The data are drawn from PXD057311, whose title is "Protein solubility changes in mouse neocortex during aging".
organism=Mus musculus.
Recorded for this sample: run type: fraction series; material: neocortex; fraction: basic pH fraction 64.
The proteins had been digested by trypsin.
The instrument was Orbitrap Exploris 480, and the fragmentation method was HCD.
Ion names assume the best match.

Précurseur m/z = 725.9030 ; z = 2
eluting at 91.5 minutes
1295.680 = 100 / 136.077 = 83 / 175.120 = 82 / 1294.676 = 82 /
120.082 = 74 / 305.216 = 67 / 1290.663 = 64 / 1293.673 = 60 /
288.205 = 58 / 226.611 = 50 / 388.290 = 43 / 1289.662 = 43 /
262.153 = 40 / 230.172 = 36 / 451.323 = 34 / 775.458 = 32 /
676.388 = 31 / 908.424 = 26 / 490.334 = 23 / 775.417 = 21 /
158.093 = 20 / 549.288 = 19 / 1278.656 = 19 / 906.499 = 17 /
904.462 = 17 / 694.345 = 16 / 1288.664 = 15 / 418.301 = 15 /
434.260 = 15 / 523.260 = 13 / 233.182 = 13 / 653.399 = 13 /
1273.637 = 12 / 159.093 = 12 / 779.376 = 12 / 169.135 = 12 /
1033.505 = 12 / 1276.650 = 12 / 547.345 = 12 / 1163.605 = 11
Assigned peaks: 175.120 (y1); 288.205 (y2); 775.417 (y6); 904.462 (y7); 1033.505 (y8); 418.301 (b1); 547.345 (b2); 676.388 (b3); 775.458 (b4); 906.499 (b5); 1163.605 (b7); 158.093 (y1-NH3); 305.216 (whole tag)
Hits:
- (tmtpro)-LEEVMQELR [99%]
PTMs: a TMTpro tag on the N-terminus
Molecular formula: C56[13C]7H108N14[15N]2O20S
Precursor error: +6.4 ppm
Backbone bonds with an ion: 7 of 8
Source protein: Coronin-1B (Coro1b, Q9WUM3)
Location: 448-456
Precursor neutral mass: 1449.791 Da
Residues the ladder does not order: Q6-E7